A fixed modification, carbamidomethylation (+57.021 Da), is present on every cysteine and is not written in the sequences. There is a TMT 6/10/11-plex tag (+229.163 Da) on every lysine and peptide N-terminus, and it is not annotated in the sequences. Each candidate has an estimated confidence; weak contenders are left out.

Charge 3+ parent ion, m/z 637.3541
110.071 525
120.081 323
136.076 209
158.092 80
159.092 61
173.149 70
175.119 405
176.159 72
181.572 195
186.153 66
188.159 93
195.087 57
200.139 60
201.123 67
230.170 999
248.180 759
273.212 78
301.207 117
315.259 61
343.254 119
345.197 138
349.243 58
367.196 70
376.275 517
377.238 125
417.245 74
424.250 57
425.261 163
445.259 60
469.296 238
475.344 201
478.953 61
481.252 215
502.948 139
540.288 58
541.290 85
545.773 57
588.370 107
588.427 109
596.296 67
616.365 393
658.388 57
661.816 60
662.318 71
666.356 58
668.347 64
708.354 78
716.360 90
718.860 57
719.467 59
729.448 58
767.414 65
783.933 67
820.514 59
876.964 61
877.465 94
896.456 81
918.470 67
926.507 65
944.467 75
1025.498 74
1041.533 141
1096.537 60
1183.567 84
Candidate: DTMRLDETMLVK 99%
Molecular formula: C76[13C]8H146N18[15N]2O25S2
Calculated mass: 1909.0419 Da
Precursor error: -0.7 ppm
Matched intensity: 32%
Backbone bonds with an ion: 9 of 11
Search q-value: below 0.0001
From protein: Neurofibromin (Nf1, Q04690)
Position in protein: 100-111
Neutral mass: 1909.040 Da
Ion assignments: 230.170 cleaved tag | 345.197 b1 | 367.196 b4^2+ | 376.275 y1 | 445.259 y9^3+ | 475.344 y2 | 481.252 b6^2+ | 545.773 b7^2+ | 588.427 y3 | 596.296 b8^2+ | 658.388 y9-18^2+ | 661.816 b9^2+ | 662.318 b9^2+ iso1 | 716.360 b4-17 | 719.467 y4 | 820.514 y5 | 944.467 b6-17
Likely also present: APAFLSAEEVQDHLR/3 at m/z 638.01, with 175.119 y1 | 425.261 y3 | 469.296 b3 | 540.288 y4 | 616.365 b4 | 668.347 y5 | 729.448 b5 | 767.414 y6 | 896.456 y7 | 1025.498 y8 | 1096.537 y9 | 1183.567 y10

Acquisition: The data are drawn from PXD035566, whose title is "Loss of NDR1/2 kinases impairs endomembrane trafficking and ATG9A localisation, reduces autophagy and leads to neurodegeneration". Organism: Mus musculus. Sample conditions: strain: C57BL/6J background; material: hippocampus; time: postnatal day 20; extract: total proteome (phospho-enrichment flow-through), high-pH reversed-phase fraction; tmt mix: 5 control and 5 Ndr1/2 double knockout hippocampi; fraction: high-pH fraction 4. Protease used: trypsin. The measurements used Orbitrap Eclipse as the mass spectrometer and HCD for fragmentation.